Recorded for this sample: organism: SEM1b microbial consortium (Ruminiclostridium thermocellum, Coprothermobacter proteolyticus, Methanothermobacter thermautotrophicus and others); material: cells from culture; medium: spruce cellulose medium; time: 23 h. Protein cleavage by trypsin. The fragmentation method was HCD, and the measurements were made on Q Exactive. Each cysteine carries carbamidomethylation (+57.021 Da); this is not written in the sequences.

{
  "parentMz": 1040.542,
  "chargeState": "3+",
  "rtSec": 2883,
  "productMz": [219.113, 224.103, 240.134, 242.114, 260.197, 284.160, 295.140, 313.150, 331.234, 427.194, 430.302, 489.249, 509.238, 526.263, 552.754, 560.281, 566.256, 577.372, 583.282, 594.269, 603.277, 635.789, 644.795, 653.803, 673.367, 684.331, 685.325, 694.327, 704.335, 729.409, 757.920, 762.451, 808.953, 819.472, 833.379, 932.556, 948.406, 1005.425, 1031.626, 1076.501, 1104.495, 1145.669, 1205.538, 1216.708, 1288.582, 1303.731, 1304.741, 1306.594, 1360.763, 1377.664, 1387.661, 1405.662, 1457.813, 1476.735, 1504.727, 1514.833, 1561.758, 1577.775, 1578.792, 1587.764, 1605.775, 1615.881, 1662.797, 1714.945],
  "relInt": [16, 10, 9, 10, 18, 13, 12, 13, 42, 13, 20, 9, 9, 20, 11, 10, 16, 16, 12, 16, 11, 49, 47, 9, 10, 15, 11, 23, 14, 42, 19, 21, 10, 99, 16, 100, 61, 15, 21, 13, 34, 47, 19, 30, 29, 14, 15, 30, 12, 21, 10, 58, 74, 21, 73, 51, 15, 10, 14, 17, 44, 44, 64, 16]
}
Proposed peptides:
1. AFEEAREN[Deamidated]GVTTVVTGPGSANVIGGQFVALK (0.99)
Formula: C137H219N37O46 | Calculated mass: 3118.5935 Da | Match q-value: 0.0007 | From protein: Amidohydrolase (Cthe_1777, A3DGB9) | Position in protein: 107-137 | Organism: Acetivibrio thermocellus | Order not shown by the fragments: A1-F2, E3-R6, G25-Q26, L30-K31
Assignments: 260.197 = y2+, 331.234 = y3+, 430.302 = y4+, 577.372 = y5+, 762.451 = y7+, 819.472 = y8+, 932.556 = y9+, 1031.626 = y10+, 1145.669 = y11+, 1216.708 = y12+, 1303.731 = y13+, 1360.763 = y14+, 1457.813 = y15+, 729.409 = y15++, 1514.833 = y16+, 757.920 = y16++, 1615.881 = y17+, 1714.945 = y18+, 219.113 = b2+, 704.335 = b6+, 833.379 = b7+, 948.406 = b8+, 1005.425 = b9+, 1104.495 = b10+, 552.754 = b10++, 1205.538 = b11+, 603.277 = b11++, 1306.594 = b12+, 653.803 = b12++, 1405.662 = b13+, 1504.727 = b14+, 1605.775 = b15+, 1662.797 = b16+, 594.269 = b11-H2O++, 1288.582 = b12-H2O+, 644.795 = b12-H2O++, 1387.661 = b13-H2O+, 694.327 = b13-H2O++, 1587.764 = b15-H2O+, 1076.501 = a10+, 1377.664 = a13+, 1476.735 = a14+, 1577.775 = a15+, 224.103 = internal-PGS-H2O, 242.114 = internal-PGS, 313.150 = internal-TGPG, 427.194 = internal-PGSAN, 526.263 = internal-PGSANV, 1304.741 = y13+ 13C, 1578.792 = a15+ 13C